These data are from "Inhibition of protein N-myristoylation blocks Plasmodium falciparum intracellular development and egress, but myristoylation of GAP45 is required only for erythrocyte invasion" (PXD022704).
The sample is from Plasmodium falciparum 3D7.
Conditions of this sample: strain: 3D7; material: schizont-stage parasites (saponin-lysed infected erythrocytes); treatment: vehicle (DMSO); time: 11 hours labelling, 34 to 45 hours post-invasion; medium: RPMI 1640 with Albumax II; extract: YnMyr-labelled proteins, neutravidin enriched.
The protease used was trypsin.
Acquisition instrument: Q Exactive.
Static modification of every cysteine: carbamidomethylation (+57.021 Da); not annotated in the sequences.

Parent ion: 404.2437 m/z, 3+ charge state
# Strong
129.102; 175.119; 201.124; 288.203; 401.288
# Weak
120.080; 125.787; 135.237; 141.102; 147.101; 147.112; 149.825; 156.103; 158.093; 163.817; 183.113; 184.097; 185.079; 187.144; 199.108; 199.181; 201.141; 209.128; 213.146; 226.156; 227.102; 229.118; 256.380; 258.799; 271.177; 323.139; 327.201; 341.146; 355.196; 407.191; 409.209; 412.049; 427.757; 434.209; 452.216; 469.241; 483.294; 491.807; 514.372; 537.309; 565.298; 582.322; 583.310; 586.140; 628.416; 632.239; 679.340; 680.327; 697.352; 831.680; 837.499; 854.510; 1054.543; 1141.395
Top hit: DIKPENILLR 99%
Modifications: none | Molecular formula: C54H95N15O16 | Precursor mass error: +0.9 ppm | Explained intensity: 79% | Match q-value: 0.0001 | Protein match: Serine/threonine protein kinase, putative (PF3D7_1450000, Q8IKX5) | Location: 169-178 | Order taken from the database: D1-I2, P4-E5
Fragment assignments:
mz,ion
158.09,y1-NH3
175.12,y1
199.11,int. PE-CO
201.12,a2
226.16,int. KP
227.10,int. PE
229.12,b2
271.18,y2-NH3
288.20,y2
341.15,int. PEN
355.20,int. KPE
401.29,y3
427.76,y7 2+
469.24,int. KPEN
483.29,y8-NH3 2+
491.81,y8 2+
514.37,y4
565.30,b5-H2O
583.31,b5
628.42,y5
679.34,b6-H2O
680.33,b6-NH3
697.35,b6
854.51,y7